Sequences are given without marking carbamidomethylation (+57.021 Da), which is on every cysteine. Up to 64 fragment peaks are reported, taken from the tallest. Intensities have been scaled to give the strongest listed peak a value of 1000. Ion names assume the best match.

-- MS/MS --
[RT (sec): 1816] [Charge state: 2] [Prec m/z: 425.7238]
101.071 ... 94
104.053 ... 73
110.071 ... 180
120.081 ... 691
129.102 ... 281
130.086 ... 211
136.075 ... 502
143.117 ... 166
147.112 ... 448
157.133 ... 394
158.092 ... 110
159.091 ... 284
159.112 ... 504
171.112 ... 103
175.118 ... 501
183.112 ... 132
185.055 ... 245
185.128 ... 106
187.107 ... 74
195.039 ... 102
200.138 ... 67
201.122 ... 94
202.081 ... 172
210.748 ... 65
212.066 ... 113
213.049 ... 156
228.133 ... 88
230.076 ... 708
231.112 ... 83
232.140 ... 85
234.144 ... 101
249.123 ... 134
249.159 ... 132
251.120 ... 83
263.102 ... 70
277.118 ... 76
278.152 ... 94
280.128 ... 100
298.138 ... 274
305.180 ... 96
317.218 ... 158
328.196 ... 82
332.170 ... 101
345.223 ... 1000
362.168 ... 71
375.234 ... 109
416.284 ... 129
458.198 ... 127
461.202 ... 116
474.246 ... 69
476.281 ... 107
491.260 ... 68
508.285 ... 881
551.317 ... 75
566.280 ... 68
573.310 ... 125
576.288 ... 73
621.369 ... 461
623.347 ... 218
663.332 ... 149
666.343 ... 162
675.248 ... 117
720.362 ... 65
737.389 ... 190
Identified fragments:
m/z 175.12: y1
m/z 345.22: y3
m/z 508.29: y4
m/z 621.37: y5
m/z 230.08: b2
m/z 158.09: y1-NH3
m/z 328.20: y3-NH3
m/z 491.26: y4-NH3
m/z 212.07: b2-H2O
m/z 213.05: b2-NH3
m/z 202.08: a2
m/z 136.08: imm Y
Likeliest peptide: DNLYGIR (confidence 95%)
Mods: none
Calculated mass: 849.4345 Da
Mass error: -1.7 ppm
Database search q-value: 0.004
Protein match: Adenosylhomocysteinase (LOC116299112, A0A6P8I4X0)
Residues: 193-199
Neutral mass: 849.433 Da
Peptide ends: one end was not made by the enzyme
Residues the ladder does not order: D1-N2, G5-I6

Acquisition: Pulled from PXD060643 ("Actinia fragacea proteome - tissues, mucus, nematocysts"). The biological source of the sample is Actinia fragacea. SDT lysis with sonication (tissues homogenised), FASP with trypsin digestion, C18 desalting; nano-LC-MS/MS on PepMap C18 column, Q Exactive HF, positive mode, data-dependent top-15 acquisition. Sample details: extract: SDT buffer protein extract, trypsin digest. The digestion used trypsin. Precursors were fragmented using HCD; instrument: Q Exactive HF.